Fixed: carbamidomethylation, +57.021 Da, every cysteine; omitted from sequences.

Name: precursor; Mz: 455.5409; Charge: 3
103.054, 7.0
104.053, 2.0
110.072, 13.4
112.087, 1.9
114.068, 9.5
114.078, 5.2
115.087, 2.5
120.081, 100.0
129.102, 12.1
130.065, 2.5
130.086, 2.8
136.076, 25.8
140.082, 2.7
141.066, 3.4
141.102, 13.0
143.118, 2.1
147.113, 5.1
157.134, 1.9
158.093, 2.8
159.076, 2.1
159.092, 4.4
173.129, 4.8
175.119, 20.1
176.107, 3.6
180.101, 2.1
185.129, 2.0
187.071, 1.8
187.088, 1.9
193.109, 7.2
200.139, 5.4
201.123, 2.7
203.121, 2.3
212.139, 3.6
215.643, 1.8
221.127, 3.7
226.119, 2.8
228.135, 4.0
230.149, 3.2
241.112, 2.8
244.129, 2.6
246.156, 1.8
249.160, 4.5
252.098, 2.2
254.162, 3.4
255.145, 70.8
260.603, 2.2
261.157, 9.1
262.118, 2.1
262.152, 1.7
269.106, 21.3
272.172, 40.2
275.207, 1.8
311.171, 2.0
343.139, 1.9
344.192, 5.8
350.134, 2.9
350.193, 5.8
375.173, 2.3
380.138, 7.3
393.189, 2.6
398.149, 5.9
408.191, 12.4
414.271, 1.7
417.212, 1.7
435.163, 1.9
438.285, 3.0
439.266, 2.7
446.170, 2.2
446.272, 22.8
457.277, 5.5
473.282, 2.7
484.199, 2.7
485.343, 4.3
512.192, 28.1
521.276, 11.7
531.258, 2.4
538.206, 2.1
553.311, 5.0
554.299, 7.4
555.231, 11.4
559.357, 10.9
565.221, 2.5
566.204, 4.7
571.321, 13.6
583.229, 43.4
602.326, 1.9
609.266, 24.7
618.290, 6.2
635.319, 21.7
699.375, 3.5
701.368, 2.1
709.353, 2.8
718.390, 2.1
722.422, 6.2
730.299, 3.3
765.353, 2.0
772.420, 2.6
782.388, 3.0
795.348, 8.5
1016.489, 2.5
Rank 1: HMENAFNLM[+15.9949]NK - high
Calculated mass: 1363.6013 Da | Error: -0.3 ppm | Intensity explained: 46% | Cleavages seen: 9 of 10 | Organism: Segatella baroniae | Order taken from the database: H1-M2
Ion assignments:
* 104.053 = M immonium
* 110.072 = H immonium
* 120.081 = F immonium
* 129.102 = y1-H2O
* 130.086 = y1-NH3
* 147.113 = y1
* 241.112 = a2
* 244.129 = y2-NH3
* 261.157 = y2
* 269.106 = b2
* 344.192 = y3-CH4SO
* 380.138 = b3-H2O
* 398.149 = b3
* 408.191 = y3
* 446.170 = int. MENA
* 457.277 = y4-CH4SO
* 484.199 = a4
* 512.192 = b4
* 521.276 = y4
* 555.231 = a5
* 565.221 = b5-H2O
* 566.204 = b5-NH3
* 571.321 = y5-CH4SO
* 583.229 = b5
* 618.290 = y5-NH3
* 635.319 = y5
* 718.390 = y6-CH4SO
* 730.299 = b6
* 765.353 = y6-NH3
* 782.388 = y6

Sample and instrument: Organism: Segatella baroniae B14. Recorded for this sample: strain: B14; material: cells; medium: M2-B. The proteins had been digested by trypsin. Fragmentation was carried out by HCD, with Q Exactive HF as the instrument.